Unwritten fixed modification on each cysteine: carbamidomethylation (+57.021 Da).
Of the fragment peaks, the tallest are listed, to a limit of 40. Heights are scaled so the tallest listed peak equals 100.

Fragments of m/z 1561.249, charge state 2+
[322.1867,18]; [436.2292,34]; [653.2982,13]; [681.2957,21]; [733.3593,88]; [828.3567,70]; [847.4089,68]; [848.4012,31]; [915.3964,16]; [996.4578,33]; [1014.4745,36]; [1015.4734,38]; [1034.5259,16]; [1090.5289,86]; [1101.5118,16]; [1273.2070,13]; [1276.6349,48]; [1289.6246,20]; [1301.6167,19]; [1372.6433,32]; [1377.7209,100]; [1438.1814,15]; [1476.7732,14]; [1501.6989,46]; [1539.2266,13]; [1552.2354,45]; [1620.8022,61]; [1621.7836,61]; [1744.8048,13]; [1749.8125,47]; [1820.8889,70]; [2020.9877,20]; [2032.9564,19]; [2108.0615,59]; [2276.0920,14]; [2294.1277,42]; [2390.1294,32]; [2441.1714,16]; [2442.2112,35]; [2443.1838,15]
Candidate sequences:
  TEQGGAHFSVSSLAEGSVTSVGSVNPAENFR, 0.99
Mods: none
Chemical formula: C132H205N39O49
Calculated monoisotopic mass: 3120.4748 Da
Share of listed intensity explained: 76%
Protein's organism: Homo sapiens
Observed mass: 3120.483 Da
Fragment assignments: 322.19 is y2+ | 436.23 is y3+ | 653.30 is a7+ | 681.30 is b7+ | 733.36 is y6+ | 828.36 is b8+ | 847.41 is y7+ | 915.40 is b9+ | 996.46 is b10-H2O+ | 1014.47 is b10+ | 1015.47 is b10+ isotope | 1090.53 is y10+ | 1101.51 is b11+ | 1276.63 is y12+ | 1289.62 is y25++ | 1301.62 is b13+ | 1372.64 is b14+ | 1476.77 is y14+ | 1501.70 is b15+ | 1552.24 is p-H2O++ | 1620.80 is y16+ | 1744.80 is b18+ | 1749.81 is y17+ | 1820.89 is y18+ | 2020.99 is y20+ | 2108.06 is y21+ | 2276.09 is y23-H2O+ | 2294.13 is y23+ | 2441.17 is y24+

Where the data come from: The origin of the sample is Homo sapiens. The sample: method: label-free. Protease: trypsin. MS/MS fragmentation: HCD.